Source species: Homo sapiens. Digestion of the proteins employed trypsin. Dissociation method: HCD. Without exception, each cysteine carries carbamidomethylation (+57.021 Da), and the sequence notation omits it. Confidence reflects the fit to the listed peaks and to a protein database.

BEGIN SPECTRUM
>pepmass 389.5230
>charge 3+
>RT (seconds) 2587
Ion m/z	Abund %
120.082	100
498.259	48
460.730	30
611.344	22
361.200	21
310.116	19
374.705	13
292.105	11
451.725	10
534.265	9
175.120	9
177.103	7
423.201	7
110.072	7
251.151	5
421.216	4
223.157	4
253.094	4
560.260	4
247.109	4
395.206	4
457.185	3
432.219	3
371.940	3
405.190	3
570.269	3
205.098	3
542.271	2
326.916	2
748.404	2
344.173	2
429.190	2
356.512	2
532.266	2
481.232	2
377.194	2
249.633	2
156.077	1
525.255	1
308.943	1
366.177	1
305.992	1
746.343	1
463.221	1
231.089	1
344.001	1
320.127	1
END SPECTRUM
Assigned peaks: 175.120: y1+ +R, 361.200: y2+ +W, 498.259: y3+ +H, 249.633: y3++, 611.344: y4+ +I, 748.404: y5+ +H, 374.705: y5++, 432.219: y6++ +D, 460.730: y7++ +G, 534.265: y8++ +F, 356.512: y8+++, 247.109: b2+ +(ac)-GF, 344.173: y2-NH3+, 481.232: y3-NH3+, 451.725: y7-H2O++, 525.255: y8-H2O++, 177.103: int. FG-CO, 205.098: int. FG, 223.157: int. HI-CO, 251.151: int. HI, 253.094: int. DH, 310.116: int. GDH, 320.127: int. FGD, 366.177: int. DHI, 423.201: int. GDHI, 457.185: int. FGDH, 110.072: immonium H, 120.082: immonium F
Rank 1: (ac)-GFGDHIHWR - 0.99
Mods: acetylation on the N-terminus; Formula: C54H71N17O13; Theoretical neutral mass: 1165.5417 Da; Species: Homo sapiens